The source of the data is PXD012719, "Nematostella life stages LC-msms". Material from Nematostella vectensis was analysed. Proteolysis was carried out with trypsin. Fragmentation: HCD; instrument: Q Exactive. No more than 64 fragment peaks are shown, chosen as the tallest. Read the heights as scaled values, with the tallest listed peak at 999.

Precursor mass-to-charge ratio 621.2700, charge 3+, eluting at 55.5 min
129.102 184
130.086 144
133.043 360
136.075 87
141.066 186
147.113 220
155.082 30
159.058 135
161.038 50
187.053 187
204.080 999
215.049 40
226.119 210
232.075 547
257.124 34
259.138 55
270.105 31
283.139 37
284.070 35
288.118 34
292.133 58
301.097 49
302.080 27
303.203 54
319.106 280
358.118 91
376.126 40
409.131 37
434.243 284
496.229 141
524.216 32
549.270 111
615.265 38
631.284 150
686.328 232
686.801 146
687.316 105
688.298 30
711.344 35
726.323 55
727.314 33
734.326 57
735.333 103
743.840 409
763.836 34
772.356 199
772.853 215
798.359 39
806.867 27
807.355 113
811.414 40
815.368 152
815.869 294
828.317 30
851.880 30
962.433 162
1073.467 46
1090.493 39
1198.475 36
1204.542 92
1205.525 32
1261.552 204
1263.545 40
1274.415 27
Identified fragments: 147.113: y1 +K, 303.203: y3 +GV, 434.243: y4 +M, 549.270: y5 +D, 686.328: y6 +H, 815.368: y7 +E, 962.433: y8 +F, 1090.493: y9 +Q, 1204.542: y10 +N, 1261.552: y11 +G, 631.284: y11^2, 743.840: y13^2 +PQ, 772.356: y14^2 +G, 815.869: y15^2 +S, 232.075: b2 +C[+57.0215]A, 319.106: b3 +S, 376.126: b4 +G, 129.102: y1-H2O, 130.086: y1-NH3, 1073.467: y9-NH3, 686.801: y12-NH3^2, 735.333: y13-NH3^2, 763.836: y14-NH3^2, 806.867: y15-H2O^2, 807.355: y15-NH3^2, 301.097: b3-H2O, 358.118: b4-H2O, 133.043: a1, 204.080: a2, 615.265: precursor-H2O^3, 155.082: int GP, 226.119: int PQ, 283.139: int GPQ, 772.853: y14^2 isotope
Peptide matches:
1. C[+57.0215]ASGPQGNQFEHDMGVK [0.99]
Modifications: carbamidomethylation on C1 | Intensity explained: 78% | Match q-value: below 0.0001 | Precursor neutral mass: 1860.788 Da